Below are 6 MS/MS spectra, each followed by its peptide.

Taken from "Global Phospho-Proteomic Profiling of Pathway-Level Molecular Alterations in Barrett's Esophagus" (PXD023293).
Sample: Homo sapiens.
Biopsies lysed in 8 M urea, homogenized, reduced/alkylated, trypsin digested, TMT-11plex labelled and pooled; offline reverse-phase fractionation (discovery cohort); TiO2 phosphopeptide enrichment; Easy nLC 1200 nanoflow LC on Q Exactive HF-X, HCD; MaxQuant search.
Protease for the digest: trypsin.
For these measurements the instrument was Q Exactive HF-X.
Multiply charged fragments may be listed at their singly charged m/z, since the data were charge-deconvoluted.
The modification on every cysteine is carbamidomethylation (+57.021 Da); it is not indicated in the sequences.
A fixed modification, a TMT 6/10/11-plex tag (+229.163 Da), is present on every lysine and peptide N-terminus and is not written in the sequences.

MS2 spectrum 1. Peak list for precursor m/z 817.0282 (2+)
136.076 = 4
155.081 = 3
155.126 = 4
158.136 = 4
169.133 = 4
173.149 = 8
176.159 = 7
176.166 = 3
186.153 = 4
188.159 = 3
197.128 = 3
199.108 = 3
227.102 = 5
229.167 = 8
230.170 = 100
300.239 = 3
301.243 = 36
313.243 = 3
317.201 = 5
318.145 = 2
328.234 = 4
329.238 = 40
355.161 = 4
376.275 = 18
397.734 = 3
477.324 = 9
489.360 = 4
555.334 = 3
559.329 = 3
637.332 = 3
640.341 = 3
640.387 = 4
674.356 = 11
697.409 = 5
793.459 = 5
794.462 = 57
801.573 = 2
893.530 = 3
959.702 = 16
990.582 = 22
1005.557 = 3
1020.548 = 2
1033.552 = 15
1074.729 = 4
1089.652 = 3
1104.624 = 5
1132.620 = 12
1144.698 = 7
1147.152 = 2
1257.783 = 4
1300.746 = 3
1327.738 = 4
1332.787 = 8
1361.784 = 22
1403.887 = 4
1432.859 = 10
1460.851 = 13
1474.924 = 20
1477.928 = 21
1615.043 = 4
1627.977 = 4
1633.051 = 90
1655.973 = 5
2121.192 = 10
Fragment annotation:
230.170,whole tag
317.201,b1
376.275,y1
489.360,y2
559.329,b3
674.356,b4
959.702,y4
1074.729,y5
1144.698,b6
1257.783,b7
1633.051,precursor
Best match: SLEDLKLK - fairly confident, 85%; else SIEDIKLK - doubtful, 5%
Leucine and isoleucine cannot be told apart here.
Calculated mass: 1632.0430 Da
Bond coverage: 5 of 7
Precursor neutral mass: 1632.042 Da

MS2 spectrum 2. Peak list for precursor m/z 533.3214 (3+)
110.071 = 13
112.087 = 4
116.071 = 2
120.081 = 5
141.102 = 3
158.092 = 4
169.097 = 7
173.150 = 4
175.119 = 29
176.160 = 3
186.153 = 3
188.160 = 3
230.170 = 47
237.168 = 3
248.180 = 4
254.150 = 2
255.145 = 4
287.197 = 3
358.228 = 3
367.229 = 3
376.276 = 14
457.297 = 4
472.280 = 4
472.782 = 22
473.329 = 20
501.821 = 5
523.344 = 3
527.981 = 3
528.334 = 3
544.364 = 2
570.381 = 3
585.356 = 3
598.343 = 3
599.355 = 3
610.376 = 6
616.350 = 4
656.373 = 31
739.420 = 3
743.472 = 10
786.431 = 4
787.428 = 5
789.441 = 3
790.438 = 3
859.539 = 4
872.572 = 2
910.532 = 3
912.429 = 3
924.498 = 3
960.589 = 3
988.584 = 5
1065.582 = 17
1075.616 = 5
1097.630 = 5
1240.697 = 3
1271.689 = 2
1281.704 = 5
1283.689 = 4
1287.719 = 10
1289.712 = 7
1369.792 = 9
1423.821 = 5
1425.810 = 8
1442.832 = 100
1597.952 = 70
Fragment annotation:
120.081,imm. F
230.170,whole tag
376.276,y1
523.344,y2
610.376,y3
739.420,y4
859.539,b4
924.498,y6
960.589,a5
988.584,b5
1075.616,b6
1597.952,precursor
Best match: SKGQESFK - fairly confident, 90%
Calculated mass: 1596.9444 Da
Bond coverage: 5 of 7
Precursor neutral mass: 1596.942 Da

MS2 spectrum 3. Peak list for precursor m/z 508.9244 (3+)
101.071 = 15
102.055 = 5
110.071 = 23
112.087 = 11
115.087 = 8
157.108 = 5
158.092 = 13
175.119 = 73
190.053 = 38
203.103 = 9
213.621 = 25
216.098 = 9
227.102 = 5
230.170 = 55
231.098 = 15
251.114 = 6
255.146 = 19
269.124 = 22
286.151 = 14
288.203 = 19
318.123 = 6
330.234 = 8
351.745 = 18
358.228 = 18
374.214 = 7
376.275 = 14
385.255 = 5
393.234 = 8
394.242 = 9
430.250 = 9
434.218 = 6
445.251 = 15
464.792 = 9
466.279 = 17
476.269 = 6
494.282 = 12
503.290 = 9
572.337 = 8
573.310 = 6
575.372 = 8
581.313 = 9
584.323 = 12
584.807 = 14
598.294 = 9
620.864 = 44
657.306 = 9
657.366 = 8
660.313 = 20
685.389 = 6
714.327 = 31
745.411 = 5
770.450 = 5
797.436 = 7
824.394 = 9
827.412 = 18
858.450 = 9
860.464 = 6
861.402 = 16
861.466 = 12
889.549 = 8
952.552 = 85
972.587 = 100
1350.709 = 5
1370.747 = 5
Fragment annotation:
101.071,imm. Q
112.087,imm. R-17
157.108,y1-18
158.092,y1-17
175.119,y1
230.170,whole tag
286.151,y2-17
374.214,y3
393.234,b1
445.251,y4
476.269,b2-18
494.282,b2
573.310,y5
581.313,b3
824.394,b5
Best match: YTSQDQQAAQR - confident, 99%
Calculated mass: 1523.7531 Da
Bond coverage: 8 of 10
Precursor neutral mass: 1523.751 Da

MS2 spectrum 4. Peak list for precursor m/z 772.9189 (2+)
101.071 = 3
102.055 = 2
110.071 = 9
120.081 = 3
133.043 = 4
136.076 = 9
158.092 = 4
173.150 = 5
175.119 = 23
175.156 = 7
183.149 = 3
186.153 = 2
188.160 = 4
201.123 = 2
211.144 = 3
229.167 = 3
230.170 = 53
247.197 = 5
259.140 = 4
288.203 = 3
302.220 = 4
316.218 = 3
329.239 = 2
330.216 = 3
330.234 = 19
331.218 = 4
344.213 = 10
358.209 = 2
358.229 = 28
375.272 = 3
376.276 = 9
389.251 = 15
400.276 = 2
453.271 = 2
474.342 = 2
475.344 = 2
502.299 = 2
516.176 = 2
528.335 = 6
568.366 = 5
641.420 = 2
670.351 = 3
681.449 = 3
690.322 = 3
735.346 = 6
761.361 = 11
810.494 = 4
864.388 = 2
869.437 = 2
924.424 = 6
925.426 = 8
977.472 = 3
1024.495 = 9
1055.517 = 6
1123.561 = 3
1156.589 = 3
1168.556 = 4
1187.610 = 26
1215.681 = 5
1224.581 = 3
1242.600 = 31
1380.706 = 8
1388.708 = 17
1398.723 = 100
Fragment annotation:
101.071,imm. Q
102.055,imm. E
133.043,imm. C(cam)
158.092,y1-17
175.119,y1
230.170,whole tag
288.203,y2
330.234,a1
358.229,b1
389.251,y3
453.271,internal-PLLE
568.366,b3
681.449,b4
735.346,y6
810.494,b5
864.388,y7
977.472,y8
1156.589,b8
1187.610,y10
Best match: QPLLEACDTLR - confident, 99%
Calculated mass: 1543.8231 Da
Bond coverage: 7 of 10
Precursor neutral mass: 1543.823 Da

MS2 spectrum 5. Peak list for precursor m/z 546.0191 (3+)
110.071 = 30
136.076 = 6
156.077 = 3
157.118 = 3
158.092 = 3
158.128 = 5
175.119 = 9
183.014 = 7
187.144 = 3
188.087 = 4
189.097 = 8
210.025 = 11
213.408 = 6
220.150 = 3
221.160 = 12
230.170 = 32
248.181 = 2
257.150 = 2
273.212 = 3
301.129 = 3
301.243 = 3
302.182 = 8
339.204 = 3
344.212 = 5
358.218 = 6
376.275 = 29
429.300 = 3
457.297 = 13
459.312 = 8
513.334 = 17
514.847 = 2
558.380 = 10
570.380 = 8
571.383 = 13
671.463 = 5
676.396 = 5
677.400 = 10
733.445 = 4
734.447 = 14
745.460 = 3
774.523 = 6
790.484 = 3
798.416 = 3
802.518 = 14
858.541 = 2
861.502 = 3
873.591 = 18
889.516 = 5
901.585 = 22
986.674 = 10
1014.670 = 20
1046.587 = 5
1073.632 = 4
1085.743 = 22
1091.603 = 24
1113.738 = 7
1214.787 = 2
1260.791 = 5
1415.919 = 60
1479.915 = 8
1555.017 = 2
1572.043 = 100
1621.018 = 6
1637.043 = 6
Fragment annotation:
230.170,whole tag
376.275,y1
459.312,y2-64
558.380,y3-64
671.463,y4-64
774.523,a3
802.518,b3
873.591,a4
901.585,b4
986.674,a5
1014.670,b5
1085.743,a6
1113.738,b6
Best match: SKQVIVM[Oxidation]K - fairly confident, 85%; else another sequence or form - doubtful, 15%
Calculated mass: 1635.0362 Da
Bond coverage: 5 of 7
Precursor neutral mass: 1635.035 Da

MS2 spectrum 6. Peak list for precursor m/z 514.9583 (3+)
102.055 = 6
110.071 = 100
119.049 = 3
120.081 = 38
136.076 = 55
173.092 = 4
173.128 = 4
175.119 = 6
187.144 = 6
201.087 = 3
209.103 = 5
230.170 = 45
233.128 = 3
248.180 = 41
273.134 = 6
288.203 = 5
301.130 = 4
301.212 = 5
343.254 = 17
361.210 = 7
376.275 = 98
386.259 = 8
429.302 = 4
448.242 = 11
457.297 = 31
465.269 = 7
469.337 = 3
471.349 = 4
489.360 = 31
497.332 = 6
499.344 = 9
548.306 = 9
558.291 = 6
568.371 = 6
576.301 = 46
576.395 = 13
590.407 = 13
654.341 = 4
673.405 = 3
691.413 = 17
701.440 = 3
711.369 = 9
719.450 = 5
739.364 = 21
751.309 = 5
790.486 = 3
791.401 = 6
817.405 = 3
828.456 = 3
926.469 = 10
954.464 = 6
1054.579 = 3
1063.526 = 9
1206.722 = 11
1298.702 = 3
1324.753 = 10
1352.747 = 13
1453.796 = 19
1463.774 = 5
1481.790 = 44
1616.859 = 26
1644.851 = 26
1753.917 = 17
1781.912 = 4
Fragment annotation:
136.076,imm. Y
230.170,whole tag
361.210,b1
376.275,y1
448.242,b2
471.349,y2-18
489.360,y2
558.291,b3-18
576.301,b3
576.395,y3
673.405,y4-18
691.413,y4
711.369,a4
739.364,b4
Best match: MSQYLDSLK - confident, 99%
Calculated mass: 1541.8529 Da
Bond coverage: 8 of 8
Precursor neutral mass: 1541.853 Da